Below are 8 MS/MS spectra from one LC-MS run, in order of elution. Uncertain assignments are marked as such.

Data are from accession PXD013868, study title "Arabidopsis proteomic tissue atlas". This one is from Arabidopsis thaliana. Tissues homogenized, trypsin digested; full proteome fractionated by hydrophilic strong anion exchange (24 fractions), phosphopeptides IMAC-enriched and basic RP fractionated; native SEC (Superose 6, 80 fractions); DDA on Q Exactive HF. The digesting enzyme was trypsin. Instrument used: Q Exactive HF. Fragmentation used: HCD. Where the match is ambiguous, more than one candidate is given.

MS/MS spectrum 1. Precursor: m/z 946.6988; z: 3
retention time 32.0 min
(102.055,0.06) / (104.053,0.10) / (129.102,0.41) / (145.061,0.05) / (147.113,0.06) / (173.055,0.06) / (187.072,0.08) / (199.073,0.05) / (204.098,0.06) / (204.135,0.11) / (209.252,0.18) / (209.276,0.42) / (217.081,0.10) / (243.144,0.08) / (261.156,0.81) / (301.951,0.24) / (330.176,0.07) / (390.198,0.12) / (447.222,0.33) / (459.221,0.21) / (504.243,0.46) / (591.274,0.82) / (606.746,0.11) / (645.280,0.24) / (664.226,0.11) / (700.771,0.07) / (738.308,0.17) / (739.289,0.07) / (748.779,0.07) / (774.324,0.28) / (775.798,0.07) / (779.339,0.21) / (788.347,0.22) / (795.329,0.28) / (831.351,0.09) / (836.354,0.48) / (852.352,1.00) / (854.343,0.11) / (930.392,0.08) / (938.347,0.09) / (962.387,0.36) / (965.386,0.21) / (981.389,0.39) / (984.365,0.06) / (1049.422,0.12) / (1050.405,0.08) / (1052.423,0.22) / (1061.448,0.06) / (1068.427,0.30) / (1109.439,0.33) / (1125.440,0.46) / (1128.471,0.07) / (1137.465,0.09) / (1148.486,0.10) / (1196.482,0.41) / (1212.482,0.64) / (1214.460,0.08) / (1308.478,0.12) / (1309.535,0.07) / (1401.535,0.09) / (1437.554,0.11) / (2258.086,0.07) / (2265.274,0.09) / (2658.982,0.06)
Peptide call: GGKSEGEEGMSSGDEGMSGSEGGM[Oxidation]SGGEGGK selected as M+1
Confidence in the match: very strong, 99%
Molecular formula: C105H169N33O53S3 | Share of listed intensity explained: 69% | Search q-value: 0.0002
Labelled peaks:
m/z 102.055: imm E
m/z 104.053: imm M
m/z 129.102: y1-H2O+
m/z 145.061: internal-SG
m/z 147.113: y1+
m/z 173.055: internal-GD
m/z 187.072: internal-EG
m/z 199.073: internal-SE-H2O
m/z 204.135: y2+
m/z 217.081: internal-SE
m/z 243.144: b3+
m/z 261.156: y3+
m/z 330.176: b4+
m/z 390.198: y4+
m/z 447.222: y5+
m/z 459.221: b5+
m/z 504.243: y6+
m/z 591.274: y7+
m/z 606.746: y14++
m/z 645.280: b7+
m/z 700.771: y16++
m/z 738.308: y8+
m/z 774.324: b8+
m/z 795.329: y9+
m/z 831.351: b9+
m/z 852.352: y10+
m/z 938.347: y21++
m/z 962.387: b10+
m/z 981.389: y11+
m/z 984.365: b21-H2O++
m/z 1049.422: b11+
m/z 1050.405: b23++
m/z 1061.448: y13-CH4SO+
m/z 1068.427: y12+
m/z 1125.440: y13+
m/z 1148.486: y14-CH4SO+
m/z 1212.482: y14+
m/z 1308.478: b14+
m/z 1437.554: b15+

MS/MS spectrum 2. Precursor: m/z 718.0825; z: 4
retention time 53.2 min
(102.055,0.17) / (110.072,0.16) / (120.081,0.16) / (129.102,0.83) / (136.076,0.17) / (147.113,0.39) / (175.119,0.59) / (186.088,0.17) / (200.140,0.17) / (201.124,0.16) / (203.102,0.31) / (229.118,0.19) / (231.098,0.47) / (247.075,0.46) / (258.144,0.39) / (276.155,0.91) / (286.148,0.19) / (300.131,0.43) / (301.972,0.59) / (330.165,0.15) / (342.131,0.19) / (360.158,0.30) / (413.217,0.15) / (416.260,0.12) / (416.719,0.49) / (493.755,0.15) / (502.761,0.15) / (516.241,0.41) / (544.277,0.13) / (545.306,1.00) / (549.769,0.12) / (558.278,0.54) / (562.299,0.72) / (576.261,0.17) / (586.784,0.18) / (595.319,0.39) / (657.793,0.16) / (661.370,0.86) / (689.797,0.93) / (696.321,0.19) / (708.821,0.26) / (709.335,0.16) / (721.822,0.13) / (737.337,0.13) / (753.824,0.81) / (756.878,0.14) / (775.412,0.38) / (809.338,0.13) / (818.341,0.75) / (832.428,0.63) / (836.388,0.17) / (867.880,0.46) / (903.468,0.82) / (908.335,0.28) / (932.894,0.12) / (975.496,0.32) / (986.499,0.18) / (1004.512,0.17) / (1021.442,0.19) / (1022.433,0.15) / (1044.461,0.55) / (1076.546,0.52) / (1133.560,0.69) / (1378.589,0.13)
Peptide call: RYEIVNGATEVEGAPEDAKM[Oxidation]DQGDEK selected as M+2
Confidence in the match: very strong, 98%
Molecular formula: C118H187N33O48S | Share of listed intensity explained: 62% | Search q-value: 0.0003
Labelled peaks:
m/z 102.055: imm E
m/z 129.102: y1-H2O+
m/z 136.076: imm Y
m/z 147.113: y1+
m/z 186.088: internal-QG
m/z 200.140: internal-AK
m/z 201.124: internal-EV-CO
m/z 203.102: internal-TE-CO
m/z 229.118: internal-EV
m/z 231.098: internal-TE
m/z 258.144: y2-H2O+
m/z 276.155: y2+
m/z 330.165: internal-TEV
m/z 342.131: internal-PED
m/z 416.719: b7++
m/z 493.755: b9-H2O++
m/z 502.761: b9++
m/z 558.278: b10-H2O++
m/z 562.299: b4+
m/z 576.261: y5+
m/z 657.793: y12-CH4SO++
m/z 661.370: b5+
m/z 689.797: y12++
m/z 721.822: y14-CH4SO++
m/z 753.824: y14++
m/z 775.412: b6+
m/z 809.338: y15-H2O++
m/z 818.341: y15++
m/z 832.428: b7+
m/z 867.880: y16++
m/z 903.468: b8+
m/z 986.499: b9-H2O+
m/z 1004.512: b9+
m/z 1133.560: b10+
m/z 1378.589: y12+

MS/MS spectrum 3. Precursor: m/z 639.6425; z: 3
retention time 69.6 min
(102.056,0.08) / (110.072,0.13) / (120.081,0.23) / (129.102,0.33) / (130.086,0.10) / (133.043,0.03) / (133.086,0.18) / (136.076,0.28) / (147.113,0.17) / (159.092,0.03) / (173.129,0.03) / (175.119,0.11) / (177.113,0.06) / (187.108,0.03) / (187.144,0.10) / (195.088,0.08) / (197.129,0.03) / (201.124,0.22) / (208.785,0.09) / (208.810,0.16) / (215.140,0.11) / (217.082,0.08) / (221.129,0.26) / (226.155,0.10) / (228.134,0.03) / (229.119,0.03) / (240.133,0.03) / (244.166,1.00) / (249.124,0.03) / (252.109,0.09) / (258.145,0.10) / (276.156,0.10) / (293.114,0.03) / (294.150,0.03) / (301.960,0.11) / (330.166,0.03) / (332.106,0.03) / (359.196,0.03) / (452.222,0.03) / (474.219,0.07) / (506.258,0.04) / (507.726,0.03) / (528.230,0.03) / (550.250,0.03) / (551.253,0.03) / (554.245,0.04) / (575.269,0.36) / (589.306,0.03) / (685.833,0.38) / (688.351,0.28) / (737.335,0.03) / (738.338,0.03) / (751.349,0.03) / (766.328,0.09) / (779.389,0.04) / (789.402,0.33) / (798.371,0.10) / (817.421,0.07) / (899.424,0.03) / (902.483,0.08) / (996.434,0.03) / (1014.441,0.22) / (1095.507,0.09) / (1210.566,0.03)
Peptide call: TFKEYETDLTLTDDPK selected as M+1
Confidence in the match: very strong, 99%
Molecular formula: C85H130N18O32 | Share of listed intensity explained: 70% | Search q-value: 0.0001
Labelled peaks:
m/z 102.056: imm E
m/z 120.081: imm F
m/z 129.102: y1-H2O+
m/z 130.086: y1-NH3+
m/z 136.076: imm Y
m/z 147.113: y1+
m/z 187.144: internal-LT-CO
m/z 197.129: internal-LT-H2O
m/z 201.124: internal-DL-CO
m/z 215.140: internal-LT
m/z 217.082: internal-TD
m/z 221.129: a2+
m/z 226.155: y2-H2O+
m/z 229.119: internal-DL
m/z 240.133: internal-KE-H2O
m/z 244.166: y2+
m/z 249.124: b2+
m/z 258.145: internal-KE
m/z 293.114: internal-EY
m/z 330.166: internal-TDL
m/z 359.196: y3+
m/z 474.219: y4+
m/z 506.258: b4+
m/z 507.726: b8++
m/z 550.250: internal-KEYE
m/z 551.253: internal-KEYE iso1
m/z 575.269: y5+
m/z 688.351: y6+
m/z 789.402: y7+
m/z 798.371: b6+
m/z 899.424: b7+
m/z 902.483: y8+
m/z 996.434: b8-H2O+
m/z 1014.441: b8+
m/z 1210.566: b10-H2O+

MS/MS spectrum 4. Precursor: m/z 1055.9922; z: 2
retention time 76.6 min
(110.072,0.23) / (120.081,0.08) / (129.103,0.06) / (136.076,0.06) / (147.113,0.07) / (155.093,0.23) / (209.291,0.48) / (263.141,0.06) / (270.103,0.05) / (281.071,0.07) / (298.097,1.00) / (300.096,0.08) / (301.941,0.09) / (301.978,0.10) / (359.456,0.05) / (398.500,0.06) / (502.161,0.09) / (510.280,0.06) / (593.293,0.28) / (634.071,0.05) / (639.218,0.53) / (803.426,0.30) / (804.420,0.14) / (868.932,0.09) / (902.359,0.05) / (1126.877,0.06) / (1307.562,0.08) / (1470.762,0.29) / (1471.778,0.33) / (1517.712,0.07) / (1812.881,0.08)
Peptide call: HC[Carbamidomethyl]PEDPPTC[Carbamidomethyl]LVPLPEGYK selected as M+2
Confidence in the match: strong, 90%
Molecular formula: C93H141N23O29S2 | Share of listed intensity explained: 62% | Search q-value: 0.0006
Labelled peaks:
m/z 110.072: imm H
m/z 129.103: y1-H2O+
m/z 136.076: imm Y
m/z 147.113: y1+
m/z 270.103: a2+
m/z 298.097: b2+
m/z 502.161: internal-C[Carbamidomethyl]PED
m/z 593.293: y5+
m/z 639.218: b5+
m/z 803.426: y7+
m/z 1470.762: y13+
m/z 1471.778: y13+ iso1

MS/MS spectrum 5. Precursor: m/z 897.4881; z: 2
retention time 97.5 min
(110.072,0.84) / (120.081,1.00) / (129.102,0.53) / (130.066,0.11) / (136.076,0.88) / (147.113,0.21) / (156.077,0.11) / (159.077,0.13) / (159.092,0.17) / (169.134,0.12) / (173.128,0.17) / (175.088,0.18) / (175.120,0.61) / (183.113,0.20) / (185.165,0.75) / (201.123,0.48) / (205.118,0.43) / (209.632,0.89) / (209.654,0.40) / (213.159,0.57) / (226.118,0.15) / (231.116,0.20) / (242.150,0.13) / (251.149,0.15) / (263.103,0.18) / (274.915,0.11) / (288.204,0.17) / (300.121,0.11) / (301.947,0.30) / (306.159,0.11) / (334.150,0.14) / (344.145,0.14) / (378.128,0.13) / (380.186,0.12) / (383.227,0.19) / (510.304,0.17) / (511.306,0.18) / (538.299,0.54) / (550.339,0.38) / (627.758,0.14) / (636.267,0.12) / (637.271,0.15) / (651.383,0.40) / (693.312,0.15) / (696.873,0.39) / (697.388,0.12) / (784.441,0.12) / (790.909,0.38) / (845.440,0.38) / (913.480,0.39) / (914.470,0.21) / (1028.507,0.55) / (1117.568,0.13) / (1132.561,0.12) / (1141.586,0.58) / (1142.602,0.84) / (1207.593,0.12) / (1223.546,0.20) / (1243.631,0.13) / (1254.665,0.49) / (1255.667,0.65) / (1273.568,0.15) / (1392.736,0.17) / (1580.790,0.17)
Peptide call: VISTHLLDEYAYVLR selected as M+2
Confidence in the match: very strong, 99%
Molecular formula: C83H130N20O24 | Share of listed intensity explained: 43% | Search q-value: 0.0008
Labelled peaks:
m/z 110.072: imm H
m/z 136.076: imm Y
m/z 175.120: y1+
m/z 185.165: a2+
m/z 213.159: b2+
m/z 288.204: y2+
m/z 383.227: b4-H2O+
m/z 510.304: a5+
m/z 511.306: a5+ iso1
m/z 538.299: b5+
m/z 550.339: y4+
m/z 651.383: b6+
m/z 784.441: y6+
m/z 913.480: y7+
m/z 1028.507: y8+
m/z 1141.586: y9+
m/z 1254.665: y10+
m/z 1255.667: y10+ iso1

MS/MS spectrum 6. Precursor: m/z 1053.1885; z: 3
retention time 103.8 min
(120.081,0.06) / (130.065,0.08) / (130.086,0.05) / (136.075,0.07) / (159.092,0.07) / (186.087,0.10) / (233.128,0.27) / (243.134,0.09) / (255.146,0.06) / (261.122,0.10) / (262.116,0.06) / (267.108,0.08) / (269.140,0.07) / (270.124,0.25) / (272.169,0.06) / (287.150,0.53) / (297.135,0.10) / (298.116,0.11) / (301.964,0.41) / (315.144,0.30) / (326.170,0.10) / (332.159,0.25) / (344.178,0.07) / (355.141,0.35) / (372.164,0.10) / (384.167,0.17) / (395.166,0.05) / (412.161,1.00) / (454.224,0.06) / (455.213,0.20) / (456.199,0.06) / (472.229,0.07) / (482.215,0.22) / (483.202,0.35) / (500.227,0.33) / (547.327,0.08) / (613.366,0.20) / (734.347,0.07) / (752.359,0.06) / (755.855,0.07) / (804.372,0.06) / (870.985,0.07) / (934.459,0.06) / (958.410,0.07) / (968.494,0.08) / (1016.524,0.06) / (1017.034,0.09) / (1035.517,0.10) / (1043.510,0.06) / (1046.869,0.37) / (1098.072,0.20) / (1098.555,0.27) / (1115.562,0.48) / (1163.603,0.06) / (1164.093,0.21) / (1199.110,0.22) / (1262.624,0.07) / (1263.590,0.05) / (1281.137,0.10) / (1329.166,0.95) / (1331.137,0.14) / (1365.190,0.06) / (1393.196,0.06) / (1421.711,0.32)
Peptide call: QWGGAPYAMYYESITGRPIISSDEIVPR selected as M+1
Confidence in the match: strong, 90%
Molecular formula: C143H214N36O43S | Share of listed intensity explained: 62% | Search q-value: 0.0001
Labelled peaks:
m/z 136.075: imm Y
m/z 159.092: imm W
m/z 186.087: internal-GGA
m/z 233.128: internal-PY-CO
m/z 243.134: internal-EI
m/z 255.146: y2-NH3+
m/z 261.122: internal-PY
m/z 272.169: y2+
m/z 287.150: a2+
m/z 297.135: b2-H2O+
m/z 298.116: b2-NH3+
m/z 315.144: b2+
m/z 332.159: internal-APY
m/z 344.178: a3+
m/z 355.141: b3-NH3+
m/z 372.164: b3+
m/z 412.161: b4-NH3+
m/z 472.229: a5+
m/z 482.215: b5-H2O+
m/z 483.202: b5-NH3+
m/z 500.227: b5+
m/z 613.366: y5+
m/z 1016.524: y18++
m/z 1017.034: y18++ iso1
m/z 1098.072: y19++
m/z 1163.603: y20++
m/z 1199.110: y21++
m/z 1263.590: b23-H2O++
m/z 1329.166: y23++
m/z 1393.196: y25++
m/z 1421.711: y26++

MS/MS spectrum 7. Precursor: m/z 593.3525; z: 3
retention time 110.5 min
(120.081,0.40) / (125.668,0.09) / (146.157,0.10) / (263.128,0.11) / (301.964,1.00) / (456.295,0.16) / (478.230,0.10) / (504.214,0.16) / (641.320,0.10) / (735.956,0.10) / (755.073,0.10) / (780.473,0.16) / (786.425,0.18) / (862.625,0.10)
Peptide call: FVVHLLAPLGC[Carbamidomethyl]LPIAR selected as M+2
Confidence in the match: weak, 60%
Also possible: anything else (weak, 40%)
Labelled peaks:
m/z 120.081: imm F
m/z 456.295: y4+
m/z 780.473: b7+
m/z 786.425: y7+

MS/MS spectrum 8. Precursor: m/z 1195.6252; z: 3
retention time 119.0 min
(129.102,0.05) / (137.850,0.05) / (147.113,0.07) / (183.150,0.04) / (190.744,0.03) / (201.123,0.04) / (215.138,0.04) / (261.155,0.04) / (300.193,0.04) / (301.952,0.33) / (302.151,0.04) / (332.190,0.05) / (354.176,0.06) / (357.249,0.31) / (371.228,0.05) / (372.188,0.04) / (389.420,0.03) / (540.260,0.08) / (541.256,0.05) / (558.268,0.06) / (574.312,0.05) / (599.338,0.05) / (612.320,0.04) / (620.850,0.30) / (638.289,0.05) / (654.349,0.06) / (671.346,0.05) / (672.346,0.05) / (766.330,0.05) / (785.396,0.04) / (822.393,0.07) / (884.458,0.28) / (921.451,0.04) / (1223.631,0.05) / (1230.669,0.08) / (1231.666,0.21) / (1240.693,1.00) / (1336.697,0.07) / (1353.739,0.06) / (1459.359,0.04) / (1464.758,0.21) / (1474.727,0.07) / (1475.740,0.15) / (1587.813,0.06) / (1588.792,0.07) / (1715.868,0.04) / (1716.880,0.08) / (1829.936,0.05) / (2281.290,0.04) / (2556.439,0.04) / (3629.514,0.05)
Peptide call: SLVAIGTHDLDTLQGPFTYEALPPTDINFVPLK selected as M+2
Confidence in the match: strong, 85%
Also possible: anything else (very weak, 15%)
Molecular formula: C166H256N38O50 | Share of listed intensity explained: 46% | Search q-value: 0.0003
Labelled peaks:
m/z 129.102: y1-H2O+
m/z 147.113: y1+
m/z 201.123: b2+
m/z 215.138: internal-TL
m/z 300.193: b3+
m/z 302.151: internal-GPF
m/z 357.249: y3+
m/z 371.228: b4+
m/z 612.320: b12++
m/z 620.850: y11++
m/z 1223.631: b12+
m/z 1240.693: y11+
m/z 1336.697: b13+
m/z 1464.758: b14+